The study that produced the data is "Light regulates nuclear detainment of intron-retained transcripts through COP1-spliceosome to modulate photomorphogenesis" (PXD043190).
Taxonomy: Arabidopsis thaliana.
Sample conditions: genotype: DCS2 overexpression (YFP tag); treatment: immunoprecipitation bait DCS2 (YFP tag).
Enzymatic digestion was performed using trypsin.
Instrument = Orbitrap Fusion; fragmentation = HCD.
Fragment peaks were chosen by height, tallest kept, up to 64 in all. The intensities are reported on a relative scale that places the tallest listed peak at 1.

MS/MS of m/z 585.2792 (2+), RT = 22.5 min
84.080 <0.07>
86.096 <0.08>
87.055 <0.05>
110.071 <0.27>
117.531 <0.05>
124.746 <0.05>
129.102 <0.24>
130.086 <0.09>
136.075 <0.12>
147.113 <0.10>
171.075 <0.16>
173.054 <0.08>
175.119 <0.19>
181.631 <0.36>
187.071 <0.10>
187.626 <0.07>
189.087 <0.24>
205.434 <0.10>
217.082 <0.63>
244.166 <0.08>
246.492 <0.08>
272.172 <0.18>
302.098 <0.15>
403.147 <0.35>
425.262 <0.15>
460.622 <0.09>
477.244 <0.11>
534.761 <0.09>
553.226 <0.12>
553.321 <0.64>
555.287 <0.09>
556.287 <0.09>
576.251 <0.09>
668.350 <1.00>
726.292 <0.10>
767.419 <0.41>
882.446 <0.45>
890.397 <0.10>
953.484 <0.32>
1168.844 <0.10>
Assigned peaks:
immonium L/I: 86.096
immonium H: 110.071
y(1): 175.119
int. DA: 187.071
a(2): 189.087
b(2): 217.082
int. DAD: 302.098
b(4): 403.147
y(3): 425.262
y(9)^2+: 477.244
y(10)^2+: 534.761
y(5): 553.321
y(6): 668.350
y(7): 767.419
y(8): 882.446
y(9): 953.484
Sequence: TDADVDGAHIR, 0.99
Molecular formula: C47H76N16O19
Monoisotopic mass: 1168.5473 Da
Mass error: -2.9 ppm
Intensity explained: 66%
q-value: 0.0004
Measured neutral mass: 1168.544 Da
Cleavage: one end was not made by the enzyme
Order taken from the database: G7-A8, H9-I10